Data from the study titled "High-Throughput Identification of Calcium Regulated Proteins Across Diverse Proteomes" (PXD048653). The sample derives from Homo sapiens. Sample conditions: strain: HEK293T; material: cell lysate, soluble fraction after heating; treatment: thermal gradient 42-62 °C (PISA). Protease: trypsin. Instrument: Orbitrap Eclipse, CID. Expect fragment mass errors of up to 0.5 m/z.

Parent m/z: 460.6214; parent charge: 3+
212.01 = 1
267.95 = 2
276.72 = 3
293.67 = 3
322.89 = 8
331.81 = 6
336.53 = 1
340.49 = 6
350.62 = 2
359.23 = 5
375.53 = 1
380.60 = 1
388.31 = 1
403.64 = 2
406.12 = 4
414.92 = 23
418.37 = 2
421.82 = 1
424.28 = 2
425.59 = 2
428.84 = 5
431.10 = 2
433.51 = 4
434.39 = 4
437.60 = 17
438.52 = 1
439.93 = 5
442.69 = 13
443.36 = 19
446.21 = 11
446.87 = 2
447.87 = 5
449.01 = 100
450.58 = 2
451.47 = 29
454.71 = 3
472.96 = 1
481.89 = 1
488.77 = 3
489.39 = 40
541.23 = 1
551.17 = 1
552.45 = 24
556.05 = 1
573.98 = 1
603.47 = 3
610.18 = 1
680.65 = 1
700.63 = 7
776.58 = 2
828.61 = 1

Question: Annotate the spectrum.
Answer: [(451.47, "y1+"), (552.45, "y2+"), (446.21, "y5++"), (418.37, "b1+"), (489.39, "b2+"), (700.63, "b4+"), (414.92, "b5++"), (776.58, "y4-H2O+"), (437.60, "y5-H2O++")]

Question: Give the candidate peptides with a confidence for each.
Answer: [+304.2071]-LAPNQTK[+304.2071]
Estimated probability: 95%

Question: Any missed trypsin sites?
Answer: No missed sites.

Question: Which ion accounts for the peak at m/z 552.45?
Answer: m/z 552.45: y2+, the last 2 residues (TK), charge 1+.

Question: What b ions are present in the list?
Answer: b1, b2, b4 and b5.

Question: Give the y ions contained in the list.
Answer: y1, y2 and y5.